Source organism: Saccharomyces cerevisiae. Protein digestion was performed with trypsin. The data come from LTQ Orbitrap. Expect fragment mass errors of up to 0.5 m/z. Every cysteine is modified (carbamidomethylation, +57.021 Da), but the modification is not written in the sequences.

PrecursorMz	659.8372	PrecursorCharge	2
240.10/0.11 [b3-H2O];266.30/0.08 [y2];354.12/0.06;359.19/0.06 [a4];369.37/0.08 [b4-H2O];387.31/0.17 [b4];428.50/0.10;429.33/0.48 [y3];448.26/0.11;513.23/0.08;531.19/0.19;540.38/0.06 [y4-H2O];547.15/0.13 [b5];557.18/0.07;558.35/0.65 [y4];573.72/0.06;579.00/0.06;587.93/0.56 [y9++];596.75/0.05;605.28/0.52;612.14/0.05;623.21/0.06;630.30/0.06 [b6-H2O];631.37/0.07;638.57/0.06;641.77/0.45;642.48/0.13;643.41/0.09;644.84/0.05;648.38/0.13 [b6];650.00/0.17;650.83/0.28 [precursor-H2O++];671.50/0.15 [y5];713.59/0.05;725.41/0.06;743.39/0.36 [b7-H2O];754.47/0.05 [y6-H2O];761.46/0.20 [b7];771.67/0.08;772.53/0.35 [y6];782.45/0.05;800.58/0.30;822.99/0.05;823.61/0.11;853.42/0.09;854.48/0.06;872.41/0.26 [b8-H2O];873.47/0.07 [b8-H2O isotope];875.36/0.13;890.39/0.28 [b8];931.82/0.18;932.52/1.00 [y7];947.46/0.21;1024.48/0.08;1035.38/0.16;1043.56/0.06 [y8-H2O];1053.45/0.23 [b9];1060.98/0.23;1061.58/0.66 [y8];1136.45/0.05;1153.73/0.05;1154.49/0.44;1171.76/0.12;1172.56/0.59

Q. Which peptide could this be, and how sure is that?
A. GSIECTIEYLK[Label:13C(6)] - near certain

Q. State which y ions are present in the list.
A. y2, y3, y4, y5, y6, y7, y8 and y9.